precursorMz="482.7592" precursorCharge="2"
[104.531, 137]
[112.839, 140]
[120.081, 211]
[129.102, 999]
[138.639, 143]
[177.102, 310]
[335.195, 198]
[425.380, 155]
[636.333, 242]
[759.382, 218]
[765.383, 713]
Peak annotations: 129.102 y1-H2O, 335.195 y3, 636.333 y6, 765.383 y7
Matches:
1) AKEMGITSK: strong
Chemical formula: C40H73N11O14S; Calculated mass: 963.5059 Da; Error: -2.1 ppm; Intensity explained: 62%; Backbone bonds with an ion: 3 of 8; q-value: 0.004; Taxon: Eubacterium maltosivorans

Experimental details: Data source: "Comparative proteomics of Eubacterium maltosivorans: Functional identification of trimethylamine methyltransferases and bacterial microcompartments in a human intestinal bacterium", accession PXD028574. The sample was prepared from Eubacterium maltosivorans. Recorded for this sample: material: cells; medium: basal medium with 2.5 g/L peptone and 2.5 g/L yeast extract; time: late exponential phase. Peptides were produced with trypsin as the protease. The instrument in this experiment was Orbitrap Exploris 480; ions were fragmented by HCD.